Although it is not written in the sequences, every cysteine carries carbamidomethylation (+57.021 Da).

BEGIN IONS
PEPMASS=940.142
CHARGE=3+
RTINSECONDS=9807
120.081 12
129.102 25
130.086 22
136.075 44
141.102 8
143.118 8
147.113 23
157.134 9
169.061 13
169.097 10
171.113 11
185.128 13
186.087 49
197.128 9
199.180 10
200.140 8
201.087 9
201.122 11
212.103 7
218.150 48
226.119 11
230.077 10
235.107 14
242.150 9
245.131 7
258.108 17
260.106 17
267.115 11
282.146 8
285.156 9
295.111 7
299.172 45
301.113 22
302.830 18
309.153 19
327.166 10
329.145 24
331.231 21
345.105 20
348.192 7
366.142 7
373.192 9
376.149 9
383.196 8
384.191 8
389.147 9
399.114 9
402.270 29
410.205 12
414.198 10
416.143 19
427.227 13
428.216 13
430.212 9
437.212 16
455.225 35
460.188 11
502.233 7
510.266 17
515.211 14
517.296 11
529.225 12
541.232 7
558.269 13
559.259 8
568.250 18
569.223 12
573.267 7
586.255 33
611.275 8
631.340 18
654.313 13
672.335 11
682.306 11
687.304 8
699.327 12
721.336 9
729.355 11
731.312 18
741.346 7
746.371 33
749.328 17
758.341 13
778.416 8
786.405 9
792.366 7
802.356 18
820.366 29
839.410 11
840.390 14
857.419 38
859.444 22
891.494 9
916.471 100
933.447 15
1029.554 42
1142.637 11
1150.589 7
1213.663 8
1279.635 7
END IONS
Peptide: GQLMQEAVPAGTGAMYAIIGLDNDAIAK 99%
Modifications: none; Chemical formula: C122H200N32O40S2; Calculated mass: 2817.4041 Da; Cleavages seen: 19 of 27; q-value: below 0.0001; Neutral mass: 2817.404 Da; Order taken from the database: G1-Q2, P9-Y16
Explained peaks: 916.471 = y9 | 186.087 = b2 | 218.150 = y2 | 299.172 = b3 | 136.075 = immonium Y | 1029.554 = y10 | 857.419 = b8 | 455.225 = internal-PAGTGA | 746.371 = y7 | 402.270 = y4 | 129.102 = y1-H2O | 329.145 = internal-QEA | 147.113 = y1 | 130.086 = y1-NH3 | 301.113 = internal-NDA | 859.444 = y8 | 331.231 = y3 | 345.105 = internal-DND | 416.143 = internal-DNDA | 631.340 = y6 | 258.108 = internal-QE | 260.106 = internal-MQ | 840.390 = b8-NH3 | 235.107 = internal-YA | 169.061 = b2-NH3 | 428.216 = internal-QEAV | 758.341 = b7 | 185.128 = internal-AI | 558.269 = b5 | 839.410 = b8-H2O | 517.296 = y5 | 460.188 = internal-MQEA | 171.113 = internal-AV | 201.122 = y2-NH3 | 267.115 = internal-MY-CO | 1142.637 = y11 | 226.119 = internal-PAG | 414.198 = internal-NDAI | 327.166 = internal-PAGT | 169.097 = internal-PA | 230.077 = internal-DN | 157.134 = internal-AI-CO | 389.147 = internal-MQE | 197.128 = internal-VP | 430.212 = b4 | 373.192 = internal-QLM | 242.150 = internal-QL | 201.087 = internal-EA | 687.304 = b6 | 143.118 = internal-AV-CO | 200.140 = y2-H2O | 141.102 = internal-PA-CO | 1213.663 = y12 | 282.146 = b3-NH3 | 295.111 = internal-MY | 502.233 = internal-LMQE | 245.131 = internal-LM | 348.192 = internal-YAI

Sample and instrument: The study covers Candida albicans and Proteus mirabilis HI4320. The protein sample was treated with trypsin for digestion. MS instrument: Q Exactive HF.